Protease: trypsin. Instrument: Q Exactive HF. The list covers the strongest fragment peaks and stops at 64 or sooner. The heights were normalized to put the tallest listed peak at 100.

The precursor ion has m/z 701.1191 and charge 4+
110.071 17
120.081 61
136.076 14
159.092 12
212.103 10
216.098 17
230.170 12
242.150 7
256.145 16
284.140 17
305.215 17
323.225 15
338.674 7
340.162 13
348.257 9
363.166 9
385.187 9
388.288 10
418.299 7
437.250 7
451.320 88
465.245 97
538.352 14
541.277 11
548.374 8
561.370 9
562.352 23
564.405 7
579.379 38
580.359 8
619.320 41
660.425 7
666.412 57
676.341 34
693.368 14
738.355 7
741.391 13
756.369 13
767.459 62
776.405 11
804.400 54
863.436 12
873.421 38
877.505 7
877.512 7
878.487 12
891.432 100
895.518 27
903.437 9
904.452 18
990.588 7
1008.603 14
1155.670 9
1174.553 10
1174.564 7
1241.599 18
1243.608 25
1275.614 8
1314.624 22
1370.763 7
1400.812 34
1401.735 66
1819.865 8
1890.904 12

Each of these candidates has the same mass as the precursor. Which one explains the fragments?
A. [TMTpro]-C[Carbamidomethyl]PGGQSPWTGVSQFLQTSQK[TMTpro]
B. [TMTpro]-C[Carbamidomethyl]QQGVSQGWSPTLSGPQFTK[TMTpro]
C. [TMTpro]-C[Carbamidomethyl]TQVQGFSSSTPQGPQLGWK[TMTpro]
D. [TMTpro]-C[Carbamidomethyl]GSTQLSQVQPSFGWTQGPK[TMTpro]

Answer: A

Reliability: 99%
Labelled peaks: 120.081 is immonium F, 159.092 is immonium W, 212.103 is internal PGG, 216.098 is internal QS, 242.150 is internal LQ, 256.145 is internal PW-CO, 284.140 is internal PW, 305.215 is intact tag, 340.162 is internal PGGQ, 363.166 is internal SQF, 385.187 is internal PWT, 437.250 is a1, 451.320 is y1, 465.245 is b1, 541.277 is internal PWTGV, 561.370 is y2-H2O, 562.352 is y2-NH3, 579.379 is y2, 619.320 is b3, 666.412 is y3, 676.341 is b4, 767.459 is y4, 776.405 is a5, 804.400 is b5, 863.436 is a6, 873.421 is b6-H2O, 877.505 is y5-H2O, 878.487 is y5-NH3, 891.432 is b6, 895.518 is y5, 990.588 is y6-H2O, 1008.603 is y6, 1155.670 is y7, 1174.564 is b8, 1275.614 is b9, 1314.624 is b10-H2O, 1370.763 is y9